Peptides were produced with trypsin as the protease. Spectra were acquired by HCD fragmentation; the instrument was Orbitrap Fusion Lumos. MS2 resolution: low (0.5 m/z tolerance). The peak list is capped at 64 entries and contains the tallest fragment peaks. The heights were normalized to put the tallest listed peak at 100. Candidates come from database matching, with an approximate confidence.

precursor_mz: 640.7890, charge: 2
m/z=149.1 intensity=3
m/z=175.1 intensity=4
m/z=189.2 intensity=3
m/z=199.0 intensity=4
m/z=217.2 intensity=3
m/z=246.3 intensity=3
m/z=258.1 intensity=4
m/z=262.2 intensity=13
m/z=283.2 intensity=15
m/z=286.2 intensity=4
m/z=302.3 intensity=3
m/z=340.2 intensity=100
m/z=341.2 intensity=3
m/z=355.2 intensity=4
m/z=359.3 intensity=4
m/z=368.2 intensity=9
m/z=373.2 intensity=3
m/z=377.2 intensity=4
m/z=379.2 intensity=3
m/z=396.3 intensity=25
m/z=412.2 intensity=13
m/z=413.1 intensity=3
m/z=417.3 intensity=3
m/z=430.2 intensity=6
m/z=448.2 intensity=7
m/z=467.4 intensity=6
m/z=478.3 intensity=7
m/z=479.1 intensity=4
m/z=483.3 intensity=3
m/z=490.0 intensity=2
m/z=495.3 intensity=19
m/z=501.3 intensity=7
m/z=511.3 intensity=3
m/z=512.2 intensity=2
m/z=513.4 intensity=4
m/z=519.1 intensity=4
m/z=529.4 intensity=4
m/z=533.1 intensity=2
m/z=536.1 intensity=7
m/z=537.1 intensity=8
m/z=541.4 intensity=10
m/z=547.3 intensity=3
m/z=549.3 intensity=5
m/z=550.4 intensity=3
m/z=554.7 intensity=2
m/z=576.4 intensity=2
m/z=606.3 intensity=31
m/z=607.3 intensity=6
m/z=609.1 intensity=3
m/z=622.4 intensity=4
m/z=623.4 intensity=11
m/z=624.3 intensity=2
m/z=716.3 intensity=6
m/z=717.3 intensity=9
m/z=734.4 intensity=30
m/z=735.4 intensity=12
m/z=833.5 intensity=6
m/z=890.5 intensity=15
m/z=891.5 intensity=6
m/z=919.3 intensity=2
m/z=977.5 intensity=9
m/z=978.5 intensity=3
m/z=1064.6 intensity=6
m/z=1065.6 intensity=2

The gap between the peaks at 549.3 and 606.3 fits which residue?
The step is 57.0; glycine (G) has residue mass 57.0 and matches it.

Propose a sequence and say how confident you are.
ESSSGVQGTADSR 98%

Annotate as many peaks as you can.
y1+ 175.1; a2+ 189.2; b2-H2O+ 199.0; b2+ 217.2; y2+ 262.2; b3-H2O+ 286.2; b4-H2O+ 373.2; y3+ 377.2; b6+ 547.3; y5+ 549.3; y12++ 576.4; y6+ 606.3; y6+ isotope 607.3; y7-H2O+ 716.3; y7-NH3+ 717.3; y7+ 734.4; y7+ isotope 735.4; y9+ 890.5; y9+ isotope 891.5; y10+ 977.5; y10+ isotope 978.5; y11+ 1064.6; y11+ isotope 1065.6

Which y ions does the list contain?
y1, y2, y3, y5, y6, y7, y9, y10, y11 and y12.

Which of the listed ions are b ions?
b2 and b6.